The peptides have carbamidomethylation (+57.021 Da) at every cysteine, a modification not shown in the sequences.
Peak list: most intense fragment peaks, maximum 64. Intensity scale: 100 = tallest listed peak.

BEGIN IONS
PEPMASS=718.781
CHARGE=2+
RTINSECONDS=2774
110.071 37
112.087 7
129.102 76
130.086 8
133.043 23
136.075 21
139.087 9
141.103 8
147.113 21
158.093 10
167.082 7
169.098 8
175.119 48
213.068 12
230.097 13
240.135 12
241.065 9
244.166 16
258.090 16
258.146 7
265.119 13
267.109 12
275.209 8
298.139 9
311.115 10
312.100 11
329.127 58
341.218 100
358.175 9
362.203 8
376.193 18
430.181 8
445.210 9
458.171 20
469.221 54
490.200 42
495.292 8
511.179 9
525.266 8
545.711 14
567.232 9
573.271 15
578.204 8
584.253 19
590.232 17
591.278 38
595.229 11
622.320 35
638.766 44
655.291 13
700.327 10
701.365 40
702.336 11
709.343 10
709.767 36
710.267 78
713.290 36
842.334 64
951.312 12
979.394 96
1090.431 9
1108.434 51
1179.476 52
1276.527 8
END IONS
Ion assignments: 175.119 is y1, 469.221 is y3, 584.253 is y4, 713.290 is y5, 842.334 is y6, 979.394 is y7, 490.200 is y7(2+), 1108.434 is y8, 1179.476 is y9, 1276.527 is y10, 638.766 is y10(2+), 258.090 is b2, 329.127 is b3, 458.171 is b4, 595.229 is b5, 158.093 is y1-NH3, 1090.431 is y8-H2O, 545.711 is y8-H2O(2+), 311.115 is b3-H2O, 133.043 is a1, 230.097 is a2, 567.232 is a5, 710.267 is precursor-NH3(2+), 141.103 is PA-CO internal, 169.098 is PA internal, 267.109 is EH internal, 298.139 is PAE internal, 511.179 is HEED internal, 110.071 is imm H, 112.087 is imm R-NH3, 136.075 is imm Y
Interpretation: CPAEHEEDMYR
Reliability: 99%
Not ruled out: none in contention
Mods: only the fixed ones
Intensity explained: 59%
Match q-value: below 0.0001
Protein match: Ubiquitin thioesterase otulin (Otulin, Q3UCV8)
Order not shown by the fragments: M9-Y10

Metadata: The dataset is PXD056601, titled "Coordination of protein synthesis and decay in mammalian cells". The sample was taken from Mus musculus. The digest was prepared with trypsin. Fragmentation was carried out by HCD, with Orbitrap Exploris 480 as the instrument.